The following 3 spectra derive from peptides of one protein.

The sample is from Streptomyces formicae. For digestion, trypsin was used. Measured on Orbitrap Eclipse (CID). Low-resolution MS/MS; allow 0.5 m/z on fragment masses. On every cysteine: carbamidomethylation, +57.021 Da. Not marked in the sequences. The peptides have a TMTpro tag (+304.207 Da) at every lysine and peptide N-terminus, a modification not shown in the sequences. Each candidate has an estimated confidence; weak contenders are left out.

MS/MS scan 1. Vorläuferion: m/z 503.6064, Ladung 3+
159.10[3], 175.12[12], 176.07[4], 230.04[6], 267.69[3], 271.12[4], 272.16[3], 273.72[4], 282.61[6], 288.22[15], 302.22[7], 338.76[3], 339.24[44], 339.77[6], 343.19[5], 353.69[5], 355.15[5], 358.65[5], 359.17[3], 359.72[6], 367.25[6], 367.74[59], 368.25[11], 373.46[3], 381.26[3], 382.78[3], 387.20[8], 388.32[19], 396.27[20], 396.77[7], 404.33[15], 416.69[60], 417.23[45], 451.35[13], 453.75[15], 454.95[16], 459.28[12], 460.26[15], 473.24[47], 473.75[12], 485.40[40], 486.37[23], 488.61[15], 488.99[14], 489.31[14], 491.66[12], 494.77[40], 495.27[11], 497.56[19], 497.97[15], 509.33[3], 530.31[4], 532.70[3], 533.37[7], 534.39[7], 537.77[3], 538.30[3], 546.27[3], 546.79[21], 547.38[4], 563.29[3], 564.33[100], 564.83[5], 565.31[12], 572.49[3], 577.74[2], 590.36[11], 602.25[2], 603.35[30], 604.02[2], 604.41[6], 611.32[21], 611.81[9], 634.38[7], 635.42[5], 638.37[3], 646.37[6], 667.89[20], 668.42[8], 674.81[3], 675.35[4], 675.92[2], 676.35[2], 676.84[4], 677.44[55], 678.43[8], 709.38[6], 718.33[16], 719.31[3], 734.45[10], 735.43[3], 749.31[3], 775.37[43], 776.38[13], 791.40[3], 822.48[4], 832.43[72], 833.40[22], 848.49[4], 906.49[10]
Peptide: STALGGDWELR
Confidence: secure, 99%
Alternatives: nothing close
Fragment annotation:
y1	175.12
y2	288.22
y3	417.23
y4	603.35
y5	718.33
y6	775.37
y6^2+	388.32
y7	832.43
y7^2+	416.69
y8^2+	473.24
b3	564.33
b4	677.44
b4^2+	339.24
b5	734.45
b5^2+	367.74
b6	791.40
b6^2+	396.27
b7	906.49
b7^2+	453.75
b8^2+	546.79
b9^2+	611.32
b10^2+	667.89
parent-18^3+	497.56
immonium W	159.10
b4 iso1	678.43
y5 iso1	719.31
b5 iso1	735.43
y6 iso1	776.38
y7 iso1	833.40

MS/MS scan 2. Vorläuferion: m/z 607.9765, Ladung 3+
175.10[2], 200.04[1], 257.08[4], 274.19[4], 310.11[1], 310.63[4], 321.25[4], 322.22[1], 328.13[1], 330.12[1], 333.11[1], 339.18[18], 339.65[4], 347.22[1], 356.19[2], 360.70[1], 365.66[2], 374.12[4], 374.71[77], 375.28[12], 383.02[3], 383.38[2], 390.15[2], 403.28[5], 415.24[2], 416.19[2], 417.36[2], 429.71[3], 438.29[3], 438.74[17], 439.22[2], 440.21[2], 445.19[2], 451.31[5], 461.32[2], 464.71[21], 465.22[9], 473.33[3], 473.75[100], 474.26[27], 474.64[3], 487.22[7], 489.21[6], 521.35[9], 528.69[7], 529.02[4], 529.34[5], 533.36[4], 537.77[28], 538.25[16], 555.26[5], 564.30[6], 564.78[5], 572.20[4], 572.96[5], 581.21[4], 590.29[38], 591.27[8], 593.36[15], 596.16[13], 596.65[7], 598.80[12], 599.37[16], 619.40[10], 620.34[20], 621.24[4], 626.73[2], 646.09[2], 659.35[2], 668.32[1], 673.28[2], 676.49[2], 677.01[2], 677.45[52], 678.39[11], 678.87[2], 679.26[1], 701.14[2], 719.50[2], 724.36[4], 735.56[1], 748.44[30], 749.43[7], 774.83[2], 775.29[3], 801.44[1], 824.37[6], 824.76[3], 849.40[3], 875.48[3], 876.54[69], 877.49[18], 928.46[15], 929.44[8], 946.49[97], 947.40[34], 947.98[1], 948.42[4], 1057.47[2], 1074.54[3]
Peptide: TDVGAQPTESEEVR
Confidence: secure, 99%
Alternatives: nothing close
Fragment annotation:
y2	274.19
y3	403.28
y5	619.40
y7	849.40
y8	946.49
y8^2+	473.75
b2	521.35
b3	620.34
b4	677.45
b6	876.54
y8-18	928.46
y6^2+ or b5^2+	374.71
y8-17^2+ or y8-18^2+	465.22
y9^2+ or b8^2+	537.77
y6 or b5	748.44
b3 iso1	621.24
b4 iso1	678.39
b6 iso1	877.49
y8-18 iso1	929.44
y8 iso1	947.40

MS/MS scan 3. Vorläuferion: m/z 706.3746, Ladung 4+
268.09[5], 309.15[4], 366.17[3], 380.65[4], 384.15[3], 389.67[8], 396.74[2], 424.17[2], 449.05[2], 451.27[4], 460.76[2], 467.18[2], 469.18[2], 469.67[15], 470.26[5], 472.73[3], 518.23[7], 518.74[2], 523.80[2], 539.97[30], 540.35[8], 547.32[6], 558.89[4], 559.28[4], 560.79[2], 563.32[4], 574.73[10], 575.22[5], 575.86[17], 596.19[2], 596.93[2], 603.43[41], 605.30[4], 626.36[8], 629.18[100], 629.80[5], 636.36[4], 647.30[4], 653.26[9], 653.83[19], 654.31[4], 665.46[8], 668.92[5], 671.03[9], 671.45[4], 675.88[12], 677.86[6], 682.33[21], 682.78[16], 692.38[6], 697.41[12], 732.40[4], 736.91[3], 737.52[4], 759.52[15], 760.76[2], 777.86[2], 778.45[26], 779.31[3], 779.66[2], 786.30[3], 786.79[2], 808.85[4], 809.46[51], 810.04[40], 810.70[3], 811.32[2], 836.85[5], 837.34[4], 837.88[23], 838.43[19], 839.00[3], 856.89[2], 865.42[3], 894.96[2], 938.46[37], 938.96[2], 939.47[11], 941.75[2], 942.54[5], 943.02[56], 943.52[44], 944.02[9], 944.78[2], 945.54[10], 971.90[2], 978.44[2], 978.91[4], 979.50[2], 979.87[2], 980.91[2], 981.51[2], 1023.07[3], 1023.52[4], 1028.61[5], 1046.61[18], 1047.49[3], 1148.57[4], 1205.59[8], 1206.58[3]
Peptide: GSDTLCPLGPGLVTGWDFHGK
Confidence: secure, 99%
Alternatives: nothing close
Fragment annotation:
y1	451.27
y7^2+	575.86
y8^2+	626.36
y9^2+	675.88
y10^2+	732.40
y12^2+	809.46
y12^3+	539.97
y13^2+	837.88
y15^2+	943.02
y15^3+	629.18
y16^2+	1023.07
y16^3+	682.78
b4	665.46
b5	778.45
b6	938.46
b8	1148.57
b9	1205.59
b9^2+	603.43
b4-18	647.30
b5 iso1	779.31
b9 iso1	1206.58

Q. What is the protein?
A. 2-hydroxyhepta-2,4-diene-1,7-dioate isomerase (KY5_2588c, A0A291Q7V5).

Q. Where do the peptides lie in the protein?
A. GSDTLCPLGPGLVTGWDFHGK (154-174), TDVGAQPTESEEVR (256-269), STALGGDWELR (270-280).

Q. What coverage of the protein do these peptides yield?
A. Sequence coverage: 46/287 residues, 16%.